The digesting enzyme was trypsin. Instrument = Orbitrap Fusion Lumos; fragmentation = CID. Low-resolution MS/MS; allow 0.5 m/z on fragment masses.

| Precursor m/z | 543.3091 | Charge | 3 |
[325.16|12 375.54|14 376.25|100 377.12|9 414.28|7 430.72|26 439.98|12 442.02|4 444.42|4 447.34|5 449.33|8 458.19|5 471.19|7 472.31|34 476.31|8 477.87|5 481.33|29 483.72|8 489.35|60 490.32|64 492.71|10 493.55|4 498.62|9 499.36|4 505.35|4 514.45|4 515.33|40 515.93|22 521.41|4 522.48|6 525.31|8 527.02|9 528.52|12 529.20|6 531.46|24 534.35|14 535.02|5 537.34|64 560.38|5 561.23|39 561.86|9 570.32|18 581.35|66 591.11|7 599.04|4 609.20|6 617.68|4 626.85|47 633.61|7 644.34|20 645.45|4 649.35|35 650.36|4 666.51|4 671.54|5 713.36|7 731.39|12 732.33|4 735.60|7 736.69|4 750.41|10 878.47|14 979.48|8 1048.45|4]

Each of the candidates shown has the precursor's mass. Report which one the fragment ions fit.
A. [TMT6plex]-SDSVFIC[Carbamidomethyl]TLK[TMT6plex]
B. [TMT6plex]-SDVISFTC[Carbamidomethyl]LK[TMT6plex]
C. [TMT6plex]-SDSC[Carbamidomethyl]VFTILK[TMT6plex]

It is B, [TMT6plex]-SDVISFTC[Carbamidomethyl]LK[TMT6plex]. Totals of matched b and y ions: 7 for A, 14 for B and 3 for C.

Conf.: 99%
What each peak is:
* 376.25 = y1
* 490.32 = b7++
* 537.34 = precursor-H2O+++
* 489.35 = y2
* 626.85 = b9++
* 561.23 = b8-H2O++
* 649.35 = y3
* 472.31 = y2-NH3
* 481.33 = b7-H2O++
* 430.72 = b6-H2O++
* 644.34 = b4
* 570.32 = b8++
* 878.47 = b6
* 325.16 = y3++
* 731.39 = b5
* 439.98 = b6++
* 492.71 = y6++
* 750.41 = y4
* 377.12 = y1 M+1
* 449.33 = y5++
* 979.48 = b7
* 713.36 = b5-H2O
* 414.28 = b2-H2O
* 645.45 = b4 M+1
* 650.36 = y3 M+1
* 599.04 = y8++